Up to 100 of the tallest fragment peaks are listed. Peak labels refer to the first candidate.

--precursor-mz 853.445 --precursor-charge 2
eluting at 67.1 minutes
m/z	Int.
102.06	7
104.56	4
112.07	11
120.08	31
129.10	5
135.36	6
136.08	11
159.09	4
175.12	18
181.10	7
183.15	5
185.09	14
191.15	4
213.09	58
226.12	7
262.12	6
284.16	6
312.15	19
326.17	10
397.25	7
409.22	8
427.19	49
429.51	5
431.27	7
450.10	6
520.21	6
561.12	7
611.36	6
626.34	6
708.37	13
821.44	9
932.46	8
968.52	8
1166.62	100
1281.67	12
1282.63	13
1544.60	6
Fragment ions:
m/z 1166.62: y10
m/z 213.09: int PD
m/z 120.08: immonium F
m/z 312.15: int PDV
m/z 175.12: y1
m/z 185.09: int PD-CO
m/z 708.37: y6
m/z 1281.67: y11
m/z 136.08: immonium Y
m/z 326.17: b3
m/z 821.44: y7
m/z 968.52: y8
m/z 409.22: y3
m/z 102.06: immonium E
m/z 431.27: int FILG
m/z 183.15: a2
Rank 1: IPDVDPTFILGEAYR (secure, 99%)
Modified residues: none | Chemical formula: C79H120N18O24 | Monoisotopic mass: 1704.8723 Da | Explained intensity: 65% | Bonds covered: 8 of 14 | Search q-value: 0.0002 | Observed mass: 1704.875 Da | Order not shown by the fragments: I1-D3, P6-T7, L10-E12, A13-Y14

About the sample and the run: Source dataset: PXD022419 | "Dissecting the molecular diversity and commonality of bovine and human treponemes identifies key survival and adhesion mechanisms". Experimental condition: organism: Treponema pedis; material: cell pellet. Proteins were cut into peptides with trypsin. MS/MS acquired on Q Exactive.